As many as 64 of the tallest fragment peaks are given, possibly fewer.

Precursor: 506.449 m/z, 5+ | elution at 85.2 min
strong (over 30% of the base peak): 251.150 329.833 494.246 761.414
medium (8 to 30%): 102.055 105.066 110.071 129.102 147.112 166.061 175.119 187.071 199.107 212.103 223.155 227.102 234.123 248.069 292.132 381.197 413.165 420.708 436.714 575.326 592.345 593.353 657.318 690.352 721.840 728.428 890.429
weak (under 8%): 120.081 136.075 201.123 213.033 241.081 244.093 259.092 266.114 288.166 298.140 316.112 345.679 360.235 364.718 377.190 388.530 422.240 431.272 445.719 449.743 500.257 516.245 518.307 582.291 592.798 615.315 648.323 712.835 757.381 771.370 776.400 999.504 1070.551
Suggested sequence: KKGQEADLEAGGEEVPEAN(+0.98)GSAGKR, secure, 99%
Calculated mass: 2527.2150 Da; Share of listed intensity explained: 42%; Bonds covered: 16 of 24; Protein: Cell growth-regulating nucleolar protein (LYAR, Q9NX58); Protein positions: 224-248; Neutral mass: 2527.209 Da; Order taken from the database: G3-D7, L8-E9, G23-K24
Peak assignments:
102.055	E immonium
129.102	b2(2+)
175.119	y1
244.093	internal-GGE
288.166	y6(2+)
298.140	internal-PEA
316.112	internal-EAD
329.833	y10(3+)
345.679	y7(2+)
360.235	y3
381.197	y8(2+)
413.165	internal-PEAN(+0.98)
431.272	y4
436.714	y9-H2O(2+)
445.719	y9(2+)
494.246	y10(2+)
500.257	b9(2+)
518.307	y5
575.326	y6
592.798	b12(2+)
657.318	b13(2+)
690.352	y7
712.835	b14-H2O(2+)
721.840	b14(2+)
757.381	b7
771.370	b15(2+)
890.429	y9
999.504	b9
1070.551	b10

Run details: The material is from Homo sapiens. Recorded for this sample: material: cell line; strain: PEO4. Peptides were generated by digestion with trypsin. Fragmentation method: HCD.